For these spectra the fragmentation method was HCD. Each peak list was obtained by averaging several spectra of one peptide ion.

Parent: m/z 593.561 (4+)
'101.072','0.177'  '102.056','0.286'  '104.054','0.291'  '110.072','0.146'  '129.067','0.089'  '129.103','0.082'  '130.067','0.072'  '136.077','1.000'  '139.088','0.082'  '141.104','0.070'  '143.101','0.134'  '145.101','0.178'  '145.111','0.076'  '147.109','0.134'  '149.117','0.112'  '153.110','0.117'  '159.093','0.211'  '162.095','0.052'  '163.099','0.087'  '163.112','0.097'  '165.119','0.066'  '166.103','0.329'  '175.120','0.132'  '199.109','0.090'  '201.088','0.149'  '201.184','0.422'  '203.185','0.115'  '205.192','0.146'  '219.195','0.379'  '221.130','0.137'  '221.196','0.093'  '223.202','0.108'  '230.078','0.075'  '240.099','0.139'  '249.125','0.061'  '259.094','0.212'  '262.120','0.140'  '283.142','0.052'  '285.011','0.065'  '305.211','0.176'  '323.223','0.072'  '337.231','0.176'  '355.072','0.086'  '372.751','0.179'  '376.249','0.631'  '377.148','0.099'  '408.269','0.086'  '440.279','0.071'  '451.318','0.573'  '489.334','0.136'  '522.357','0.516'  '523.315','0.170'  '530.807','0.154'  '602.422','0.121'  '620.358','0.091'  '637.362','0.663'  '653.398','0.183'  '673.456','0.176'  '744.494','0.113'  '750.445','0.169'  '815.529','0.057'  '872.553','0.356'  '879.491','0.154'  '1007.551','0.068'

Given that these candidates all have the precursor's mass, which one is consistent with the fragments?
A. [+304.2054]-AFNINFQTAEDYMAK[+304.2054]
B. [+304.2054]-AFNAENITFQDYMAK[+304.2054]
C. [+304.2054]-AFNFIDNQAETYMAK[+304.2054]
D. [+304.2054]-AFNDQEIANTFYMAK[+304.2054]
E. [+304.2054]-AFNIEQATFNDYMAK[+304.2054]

Result: E, [+304.2054]-AFNIEQATFNDYMAK[+304.2054]. Ion types: b and y; matched: 7 for A, 6 for B, 6 for C, 6 for D and 9 for E.

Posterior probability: 99%
Ions assigned: immonium Y = 136.077; b3 = 637.362; b1 = 376.249; y1 = 451.318; y2 = 522.357; immonium M = 104.054; immonium E = 102.056; y3 = 653.398; immonium Q = 101.072; cleaved tag = 305.211; b2 = 523.315; b4 = 750.445; b5 = 879.491; int FND = 377.148; b6 = 1007.551